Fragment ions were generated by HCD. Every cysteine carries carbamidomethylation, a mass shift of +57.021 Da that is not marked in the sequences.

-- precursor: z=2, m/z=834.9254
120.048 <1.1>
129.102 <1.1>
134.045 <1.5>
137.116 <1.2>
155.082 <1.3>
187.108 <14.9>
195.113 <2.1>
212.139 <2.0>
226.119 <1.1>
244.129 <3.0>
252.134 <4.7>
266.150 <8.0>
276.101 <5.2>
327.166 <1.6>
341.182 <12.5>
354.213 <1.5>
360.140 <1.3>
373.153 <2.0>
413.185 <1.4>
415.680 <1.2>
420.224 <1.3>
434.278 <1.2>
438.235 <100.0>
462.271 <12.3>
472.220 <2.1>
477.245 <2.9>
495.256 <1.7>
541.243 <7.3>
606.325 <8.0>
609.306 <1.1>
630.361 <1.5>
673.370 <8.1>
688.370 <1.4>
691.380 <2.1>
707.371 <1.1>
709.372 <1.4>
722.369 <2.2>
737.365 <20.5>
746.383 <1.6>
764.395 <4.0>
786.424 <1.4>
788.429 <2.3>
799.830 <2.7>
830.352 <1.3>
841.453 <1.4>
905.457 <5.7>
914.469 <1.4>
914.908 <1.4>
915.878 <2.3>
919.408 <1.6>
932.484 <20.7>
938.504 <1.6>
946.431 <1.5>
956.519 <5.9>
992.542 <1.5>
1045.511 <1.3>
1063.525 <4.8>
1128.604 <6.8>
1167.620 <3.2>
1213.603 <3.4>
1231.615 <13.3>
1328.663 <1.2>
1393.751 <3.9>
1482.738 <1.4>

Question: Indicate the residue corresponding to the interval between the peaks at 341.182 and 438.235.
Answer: Subtraction gives 97.053, which matches the residue mass of proline (P) (97.053).

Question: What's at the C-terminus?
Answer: Alanine [A].

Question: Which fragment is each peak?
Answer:
| m/z | ion |
|---|---|
| 155.082 | int. PG |
| 187.108 | y(2) |
| 195.113 | int. PP |
| 226.119 | y(3)-18 |
| 244.129 | y(3) |
| 252.134 | int. PPG |
| 266.150 | int. PPA |
| 276.101 | b(3) |
| 327.166 | int. PAGT |
| 341.182 | y(4) |
| 373.153 | b(4) |
| 413.185 | int. AM(ox)PP |
| 420.224 | int. PAPPG |
| 438.235 | y(5) |
| 462.271 | int. PPAPV |
| 477.245 | b(6)-64 |
| 495.256 | int. PAGTPA |
| 541.243 | b(6) |
| 606.325 | y(7) |
| 673.370 | b(8)-64 |
| 707.371 | y(8) |
| 709.372 | a(8) |
| 737.365 | b(8) |
| 746.383 | y(9)-18 |
| 764.395 | y(9) |
| 841.453 | b(10)-64 |
| 905.457 | b(10) |
| 914.469 | y(11)-18 |
| 932.484 | y(11) |
| 1045.511 | b(12)-18 |
| 1063.525 | b(12) |
| 1128.604 | y(13) |
| 1167.620 | b(14)-64 |
| 1213.603 | b(14)-18 |
| 1231.615 | b(14) |
| 1328.663 | b(15) |
| 1393.751 | y(16) |
| 1482.738 | b(17) |

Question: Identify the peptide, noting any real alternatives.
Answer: GAM(ox)PPAPVPAGTPAPPGPA (99%)

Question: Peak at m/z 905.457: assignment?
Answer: mz=905.457; ion=b(10); description=the first 10 residues (GAMPPAPVPA), charge 1+